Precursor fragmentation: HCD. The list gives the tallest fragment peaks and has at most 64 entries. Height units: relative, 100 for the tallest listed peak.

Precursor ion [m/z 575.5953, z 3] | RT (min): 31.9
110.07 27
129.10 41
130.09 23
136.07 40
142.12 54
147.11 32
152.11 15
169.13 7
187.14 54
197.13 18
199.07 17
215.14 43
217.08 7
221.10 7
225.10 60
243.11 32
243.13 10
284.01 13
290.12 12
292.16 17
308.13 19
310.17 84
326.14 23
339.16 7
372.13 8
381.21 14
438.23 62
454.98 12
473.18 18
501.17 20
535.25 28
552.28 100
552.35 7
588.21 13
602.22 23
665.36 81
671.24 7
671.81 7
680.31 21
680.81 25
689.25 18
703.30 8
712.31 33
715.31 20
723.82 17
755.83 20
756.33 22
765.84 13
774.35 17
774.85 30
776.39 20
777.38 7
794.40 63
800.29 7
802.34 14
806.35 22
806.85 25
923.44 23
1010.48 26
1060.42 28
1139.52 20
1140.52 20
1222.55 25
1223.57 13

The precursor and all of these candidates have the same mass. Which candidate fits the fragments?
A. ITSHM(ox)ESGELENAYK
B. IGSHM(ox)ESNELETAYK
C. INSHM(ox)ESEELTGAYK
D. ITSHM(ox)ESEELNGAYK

Answer: D, ITSHM(ox)ESEELNGAYK.

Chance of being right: 0.99
Fragment matches: 110.07 (imm(H)) | 129.10 (y1-H2O) | 130.09 (y1-NH3) | 136.07 (imm(Y)) | 147.11 (y1) | 187.14 (a2) | 197.13 (b2-H2O) | 199.07 (int. ES-H2O) | 215.14 (b2) | 217.08 (int. ES) | 225.10 (int. SH) | 243.11 (int. NGA) | 243.13 (int. EL) | 292.16 (y2-H2O) | 308.13 (int. TSH-H2O) | 310.17 (y2) | 326.14 (int. TSH) | 372.13 (int. SHM(ox)) | 381.21 (y3) | 438.23 (y4) | 473.18 (int. TSHM(ox)) | 501.17 (int. SHM(ox)E) | 535.25 (y5-NH3) | 552.28 (y5) | 665.36 (y6) | 680.31 (y12-CH4SO++) | 680.81 (y12-CH4SO++ iso1) | 703.30 (y12-H2O++) | 712.31 (y12++) | 715.31 (b6) | 723.82 (y13-CH4SO++) | 755.83 (y13++) | 756.33 (y13++ iso1) | 774.35 (y14-CH4SO++) | 774.85 (y14-CH4SO++ iso1) | 776.39 (y7-H2O) | 777.38 (y7-NH3) | 794.40 (y7) | 802.34 (b7) | 806.35 (y14++) | 806.85 (y14++ iso1) | 923.44 (y8) | 1060.42 (b9) | 1139.52 (y10) | 1140.52 (y10 iso1) | 1222.55 (y11-CH4SO)